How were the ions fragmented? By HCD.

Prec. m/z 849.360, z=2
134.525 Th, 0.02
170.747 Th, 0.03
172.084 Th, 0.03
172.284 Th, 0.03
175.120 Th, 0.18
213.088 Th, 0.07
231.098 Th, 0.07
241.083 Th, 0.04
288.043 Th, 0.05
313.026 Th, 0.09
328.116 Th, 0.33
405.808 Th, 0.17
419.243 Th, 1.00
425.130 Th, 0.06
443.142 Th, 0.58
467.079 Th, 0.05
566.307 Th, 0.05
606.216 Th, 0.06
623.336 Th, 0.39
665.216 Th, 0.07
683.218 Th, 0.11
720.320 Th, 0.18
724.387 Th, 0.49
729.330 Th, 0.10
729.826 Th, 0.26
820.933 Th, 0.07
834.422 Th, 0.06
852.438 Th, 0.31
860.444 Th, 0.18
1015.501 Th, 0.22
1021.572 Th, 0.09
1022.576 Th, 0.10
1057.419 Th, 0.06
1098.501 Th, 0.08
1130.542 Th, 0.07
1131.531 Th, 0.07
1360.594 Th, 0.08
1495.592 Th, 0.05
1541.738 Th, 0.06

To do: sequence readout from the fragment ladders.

Precursor record: m/z 849.360 | charge 2+ | neutral mass 1696.705 Da.

From a start of water plus a proton (19.018), the y ions read from the C-terminal end:
y1 175.120: +156.102 = R
y3 419.243: +244.123 = possibly F + P, or L/I + M
y4 566.307: +147.064 = F
y5 623.336: +57.029 = G
y6 724.387: +101.051 = T
y7 852.438: +128.051 = Q
y8 1015.501: +163.063 = Y
y9 1130.542: +115.041 = D
y11 1360.594: +230.052 = a gap consistent with D + D
From the final y ion to the whole peptide (MH+): 337.12 = an unresolved gap

From the N-terminus, the b series, with one proton (1.007) as its origin:
b? 241.083: +240.076 = an unresolved gap
b? 683.218: +442.135 = an unresolved gap

The complement of y 1360.594 lies 97.04 from b 241.083: P

Together the steps give (240.076 Da)P(230.052 Da)DYQTGF(244.123 Da)R, with each open stretch written as its mass.

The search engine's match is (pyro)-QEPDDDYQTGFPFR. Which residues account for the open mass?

(pyro)-QE weighs 240.075, for the gap of 240.076.
DD weighs 230.054, for the gap of 230.052.
PF weighs 244.121, for the gap of 244.123.
The peptide's calculated mass is 1696.701 Da.

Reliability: strong
Annotated peaks: 175.120 -> y(1), 419.243 -> y(3), 566.307 -> y(4), 623.336 -> y(5), 724.387 -> y(6), 852.438 -> y(7), 1015.501 -> y(8), 1130.542 -> y(9), 1360.594 -> y(11), 729.330 -> y(12)^2, 241.083 -> b(2), 683.218 -> b(6), 834.422 -> y(7)-H2O, 720.320 -> y(12)-H2O^2, 665.216 -> b(6)-H2O, 213.088 -> a(2), 328.116 -> internal PDD, 443.142 -> internal PDDD